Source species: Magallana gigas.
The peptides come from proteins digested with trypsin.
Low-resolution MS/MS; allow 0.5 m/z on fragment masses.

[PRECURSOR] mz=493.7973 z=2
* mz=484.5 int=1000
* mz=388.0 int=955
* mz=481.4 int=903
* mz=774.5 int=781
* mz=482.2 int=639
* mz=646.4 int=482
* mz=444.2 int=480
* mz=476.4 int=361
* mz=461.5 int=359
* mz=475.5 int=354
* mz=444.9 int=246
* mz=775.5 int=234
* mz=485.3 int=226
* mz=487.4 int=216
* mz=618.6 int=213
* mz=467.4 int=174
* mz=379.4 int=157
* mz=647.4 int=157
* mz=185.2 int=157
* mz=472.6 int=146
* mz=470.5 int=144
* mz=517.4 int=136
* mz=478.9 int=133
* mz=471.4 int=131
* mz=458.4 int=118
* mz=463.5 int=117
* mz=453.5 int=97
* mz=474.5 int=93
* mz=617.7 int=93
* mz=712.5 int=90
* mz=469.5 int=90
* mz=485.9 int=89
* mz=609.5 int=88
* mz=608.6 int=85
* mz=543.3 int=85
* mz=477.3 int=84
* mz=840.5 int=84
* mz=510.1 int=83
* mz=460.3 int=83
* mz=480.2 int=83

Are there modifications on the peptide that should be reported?
Modifications to report: none.

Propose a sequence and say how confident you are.
VLKEEIQK - 99%

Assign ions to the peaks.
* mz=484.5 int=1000 precursor-H2O(2+)
* mz=388.0 int=955 y(6)(2+)
* mz=481.4 int=903 ?
* mz=774.5 int=781 y(6)
* mz=482.2 int=639 ?
* mz=646.4 int=482 y(5)
* mz=444.2 int=480 y(7)(2+)
* mz=476.4 int=361 ?
* mz=461.5 int=359 ?
* mz=475.5 int=354 ?
* mz=444.9 int=246 ?
* mz=775.5 int=234 y(6) isotope
* mz=485.3 int=226 ?
* mz=487.4 int=216 ?
* mz=618.6 int=213 ?
* mz=467.4 int=174 ?
* mz=379.4 int=157 ?
* mz=647.4 int=157 y(5) isotope
* mz=185.2 int=157 a(2)
* mz=472.6 int=146 ?
* mz=470.5 int=144 b(4)
* mz=517.4 int=136 y(4)
* mz=478.9 int=133 ?
* mz=471.4 int=131 ?
* mz=458.4 int=118 ?
* mz=463.5 int=117 ?
* mz=453.5 int=97 ?
* mz=474.5 int=93 ?
* mz=617.7 int=93 ?
* mz=712.5 int=90 b(6)
* mz=469.5 int=90 ?
* mz=485.9 int=89 ?
* mz=609.5 int=88 ?
* mz=608.6 int=85 ?
* mz=543.3 int=85 ?
* mz=477.3 int=84 ?
* mz=840.5 int=84 b(7)
* mz=510.1 int=83 ?
* mz=460.3 int=83 ?
* mz=480.2 int=83 ?

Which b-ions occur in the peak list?
b4, b6 and b7.

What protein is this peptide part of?
Myosin heavy chain, non-muscle (CGI_10006875, K1PEW5), residues 70 to 77.

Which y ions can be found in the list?
y4, y5, y6 and y7.

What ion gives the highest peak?
Ion: precursor-H2O(2+). m/z: 484.5. Corresponds to the whole peptide after loss of water.